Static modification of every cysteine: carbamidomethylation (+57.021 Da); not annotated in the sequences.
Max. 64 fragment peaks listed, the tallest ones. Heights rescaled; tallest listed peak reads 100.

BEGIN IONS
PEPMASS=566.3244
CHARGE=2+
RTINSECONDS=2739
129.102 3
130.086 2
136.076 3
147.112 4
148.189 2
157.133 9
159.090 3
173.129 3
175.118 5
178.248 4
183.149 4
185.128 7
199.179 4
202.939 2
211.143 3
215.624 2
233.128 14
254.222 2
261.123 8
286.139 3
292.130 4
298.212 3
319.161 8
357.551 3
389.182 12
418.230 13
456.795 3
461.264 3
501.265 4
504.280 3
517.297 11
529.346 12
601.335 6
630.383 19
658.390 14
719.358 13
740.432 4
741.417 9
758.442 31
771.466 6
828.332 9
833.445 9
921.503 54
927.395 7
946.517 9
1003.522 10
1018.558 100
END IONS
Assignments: y1 +K = 147.112 | y3 +GD = 319.161 | y4 +V = 418.230 | y5 +V = 517.297 | y6 +I = 630.383 | y7 +Q = 758.442 | y8 +Y = 921.503 | y9 +P = 1018.558 | b2 +IP = 211.143 | y1-H2O = 129.102 | y1-NH3 = 130.086 | y7-H2O = 740.432 | y7-NH3 = 741.417 | y9-NH3²⁺ = 501.265 | a2 = 183.149 | internal-PY-CO = 233.128 | internal-PY = 261.123 | internal-YQ = 292.130 | internal-PYQ = 389.182 | internal-YQIV = 504.280 | internal-PYQIV = 601.335 | imm Y = 136.076
Assignment: IPYQIVVGDK (confident, 99%)
PTMs: none; Theoretical neutral mass: 1130.6336 Da; Share of listed intensity explained: 69%; Bond coverage: 8 of 9; From protein: Threonine--tRNA ligase (thrS, P67584); Protein's organism: Staphylococcus aureus; Measured neutral mass: 1130.634 Da

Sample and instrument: Organism: Staphylococcus aureus. Protease for the digest: trypsin. Mass spectrometer used: Orbitrap Fusion Lumos.